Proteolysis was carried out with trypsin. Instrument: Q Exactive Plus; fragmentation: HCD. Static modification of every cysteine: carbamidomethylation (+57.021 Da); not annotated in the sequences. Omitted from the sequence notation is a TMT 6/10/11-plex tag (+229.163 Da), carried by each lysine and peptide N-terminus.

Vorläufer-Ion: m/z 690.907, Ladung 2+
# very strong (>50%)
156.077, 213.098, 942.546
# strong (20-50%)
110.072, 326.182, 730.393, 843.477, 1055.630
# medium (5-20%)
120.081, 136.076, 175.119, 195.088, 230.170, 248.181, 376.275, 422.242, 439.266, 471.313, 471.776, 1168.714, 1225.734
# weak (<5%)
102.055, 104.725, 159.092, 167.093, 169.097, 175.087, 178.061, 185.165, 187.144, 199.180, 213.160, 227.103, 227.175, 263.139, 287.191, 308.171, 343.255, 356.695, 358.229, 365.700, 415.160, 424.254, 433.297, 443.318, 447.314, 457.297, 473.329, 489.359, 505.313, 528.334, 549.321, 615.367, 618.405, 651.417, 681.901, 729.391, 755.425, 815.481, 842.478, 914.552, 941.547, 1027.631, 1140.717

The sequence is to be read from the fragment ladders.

Precursor m/z = 690.907, charge = 2+, neutral mass = 1379.799 Da.

From the C-terminus, the y series, with water plus one proton (19.018) as its origin:
y1 156.077: +137.059 = H
y2 213.098: +57.021 = G
y3 326.182: +113.084 = L/I
y4 439.266: +113.084 = L/I
y6 651.417: +212.151 = a gap that may be L/I + V (this step gives no order)
Going from the last y ion to the whole peptide (MH+): 729.39 = a gap that this step does not resolve

b series, N-terminal end first, starting from the mass of a proton (1.007):
b1 287.191: +286.184 = G with the terminal +229.16
b2 358.229: +71.038 = A
b3 471.313: +113.084 = L/I
b4 528.334: +57.021 = G
b5 615.367: +87.033 = S
b6 730.393: +115.026 = D
b7 843.477: +113.084 = L/I
b8 942.546: +99.069 = V
b9 1055.630: +113.084 = L/I
b10 1168.714: +113.084 = L/I
b11 1225.734: +57.020 = G
Last b -> MH+ - H2O (whole peptide): 137.06 = H

The matching sequence is GALGSDLVILGH, which has a calculated mass of 1379.798 Da. The mass differences alone cannot distinguish L from I.

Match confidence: secure, 99%
Assignments: {"110.072": "H immonium", "156.077": "y1", "185.165": "LV-CO internal", "195.088": "y2-H2O", "199.180": "IL-CO internal", "213.098": "y2", "213.160": "LV internal", "227.175": "IL internal", "230.170": "whole tag", "287.191": "b1", "308.171": "y3-H2O", "326.182": "y3", "358.229": "b2", "439.266": "y4", "443.318": "a3", "471.313": "b3", "528.334": "b4", "615.367": "b5", "651.417": "y6", "681.901": "p-H2O²⁺", "730.393": "b6", "815.481": "a7", "843.477": "b7", "914.552": "a8", "942.546": "b8", "1027.631": "a9", "1055.630": "b9", "1140.717": "a10", "1168.714": "b10", "1225.734": "b11"}